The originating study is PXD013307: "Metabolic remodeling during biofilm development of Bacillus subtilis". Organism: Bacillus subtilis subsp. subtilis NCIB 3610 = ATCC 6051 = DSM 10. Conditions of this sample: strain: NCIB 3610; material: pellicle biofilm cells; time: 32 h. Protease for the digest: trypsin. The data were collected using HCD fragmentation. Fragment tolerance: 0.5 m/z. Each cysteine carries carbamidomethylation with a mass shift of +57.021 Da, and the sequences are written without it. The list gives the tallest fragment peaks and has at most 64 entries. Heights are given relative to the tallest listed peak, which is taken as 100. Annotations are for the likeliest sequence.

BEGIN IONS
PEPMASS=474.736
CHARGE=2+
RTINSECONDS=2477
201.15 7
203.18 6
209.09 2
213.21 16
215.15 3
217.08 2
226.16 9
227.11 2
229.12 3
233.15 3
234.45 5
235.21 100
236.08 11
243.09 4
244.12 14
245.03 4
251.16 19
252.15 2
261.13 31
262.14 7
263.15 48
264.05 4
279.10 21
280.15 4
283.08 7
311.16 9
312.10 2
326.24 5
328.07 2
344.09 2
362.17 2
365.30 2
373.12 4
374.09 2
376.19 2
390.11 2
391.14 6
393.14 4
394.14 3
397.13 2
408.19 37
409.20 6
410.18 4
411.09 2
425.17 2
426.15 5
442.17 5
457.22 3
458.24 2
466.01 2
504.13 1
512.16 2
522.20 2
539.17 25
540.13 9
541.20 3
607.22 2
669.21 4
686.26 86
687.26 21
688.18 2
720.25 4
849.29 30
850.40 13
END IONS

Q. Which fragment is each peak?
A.
a(2): 235.21
y(2)-18: 243.09
y(2)-17: 244.12
y(2): 261.13
b(2): 263.15
y(3)-17: 391.14
y(3): 408.19
y(3)+i: 409.20
b(3): 410.18
y(6)(2+): 425.17
y(4): 539.17
y(4)+i: 540.13
b(4): 541.20
y(5)-17: 669.21
y(5): 686.26
y(5)+i: 687.26
y(6): 849.29
y(6)+i: 850.40

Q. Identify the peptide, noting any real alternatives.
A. {"VYFMFNK": "high"}

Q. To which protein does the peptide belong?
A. L-cystine-binding protein TcyJ (tcyJ, O34406), residues 222 to 228 (other genes whose proteins hold it: 1).

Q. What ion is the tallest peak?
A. The ion at m/z 235.21 is a(2), corresponding to the first 2 residues (VY), charge 1+, minus CO.

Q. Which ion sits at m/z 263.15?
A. At m/z 263.15: b(2), corresponding to the first 2 residues (VY), charge 1+.